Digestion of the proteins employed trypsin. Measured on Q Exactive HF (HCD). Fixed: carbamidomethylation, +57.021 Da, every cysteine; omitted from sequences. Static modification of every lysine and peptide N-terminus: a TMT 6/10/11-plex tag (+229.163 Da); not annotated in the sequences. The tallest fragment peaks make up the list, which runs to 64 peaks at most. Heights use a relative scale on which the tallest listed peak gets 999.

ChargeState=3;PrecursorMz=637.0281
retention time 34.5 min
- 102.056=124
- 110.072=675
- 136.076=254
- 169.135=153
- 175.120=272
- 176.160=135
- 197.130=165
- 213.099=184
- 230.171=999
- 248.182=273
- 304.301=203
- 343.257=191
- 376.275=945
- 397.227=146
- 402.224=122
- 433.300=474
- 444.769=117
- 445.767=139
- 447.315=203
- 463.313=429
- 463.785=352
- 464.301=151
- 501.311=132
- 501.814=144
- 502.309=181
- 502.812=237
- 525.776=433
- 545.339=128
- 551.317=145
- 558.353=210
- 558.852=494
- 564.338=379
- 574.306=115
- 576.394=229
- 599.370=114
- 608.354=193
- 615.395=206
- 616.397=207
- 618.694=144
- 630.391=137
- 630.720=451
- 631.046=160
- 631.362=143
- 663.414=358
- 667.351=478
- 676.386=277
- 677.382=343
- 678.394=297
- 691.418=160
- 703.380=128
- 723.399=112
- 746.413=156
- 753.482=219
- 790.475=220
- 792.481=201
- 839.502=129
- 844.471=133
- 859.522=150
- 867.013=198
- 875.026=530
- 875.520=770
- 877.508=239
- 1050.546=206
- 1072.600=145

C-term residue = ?
K (lysine).

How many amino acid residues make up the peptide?
A total of 14 residues.

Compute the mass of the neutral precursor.
Computed: 1908.062 Da. Method: (m/z − 1.00728) × 3.

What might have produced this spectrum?
PSHLEAADPVVMGK
Certainty: 99%

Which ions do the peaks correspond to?
m/z 102.056: Imm-E
m/z 110.072: Imm-H
m/z 230.171: tag ion
m/z 376.275: y1
m/z 397.227: b5²⁺
m/z 433.300: y2
m/z 525.776: b8²⁺
m/z 551.317: b3
m/z 564.338: y3
m/z 574.306: b9²⁺
m/z 631.362: p-NH3³⁺
m/z 663.414: y4
m/z 859.522: y6
m/z 1050.546: b8

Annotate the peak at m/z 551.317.
m/z 551.317 is due to b3, that is, the first 3 residues (PSH), charge 1+.